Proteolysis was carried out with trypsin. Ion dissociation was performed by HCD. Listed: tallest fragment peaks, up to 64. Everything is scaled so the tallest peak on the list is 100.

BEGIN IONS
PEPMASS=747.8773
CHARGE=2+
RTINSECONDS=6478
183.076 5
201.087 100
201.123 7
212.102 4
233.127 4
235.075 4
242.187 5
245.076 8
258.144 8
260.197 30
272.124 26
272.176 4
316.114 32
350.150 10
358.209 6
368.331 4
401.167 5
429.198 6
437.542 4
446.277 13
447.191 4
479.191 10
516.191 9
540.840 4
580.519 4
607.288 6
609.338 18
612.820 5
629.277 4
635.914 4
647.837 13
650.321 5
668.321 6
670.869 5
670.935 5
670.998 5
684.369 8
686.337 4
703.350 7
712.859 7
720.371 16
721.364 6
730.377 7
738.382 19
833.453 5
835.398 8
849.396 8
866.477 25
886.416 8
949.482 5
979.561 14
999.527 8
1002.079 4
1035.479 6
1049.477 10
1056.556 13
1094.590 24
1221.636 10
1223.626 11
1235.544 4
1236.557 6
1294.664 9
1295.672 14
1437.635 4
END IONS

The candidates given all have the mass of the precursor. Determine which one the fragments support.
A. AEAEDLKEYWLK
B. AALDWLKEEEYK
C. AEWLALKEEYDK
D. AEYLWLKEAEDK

A fits best.

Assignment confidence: near certain
What each peak is:
183.076	b2-H2O
201.087	b2
242.187	y2-H2O
245.076	internal-ED
258.144	internal-KE
260.197	y2
272.124	b3
316.114	internal-AED
350.150	internal-YW
401.167	b4
429.198	internal-AEDL
446.277	y3
479.191	internal-EYW
516.191	b5
607.288	internal-KEYW
609.338	y4
629.277	b6
647.837	y10++
703.350	y11-H2O++
720.371	y5-H2O
738.382	y5
866.477	y6
886.416	b8
979.561	y7
1049.477	b9
1094.590	y8
1223.626	y9
1294.664	y10
1295.672	y10 isotope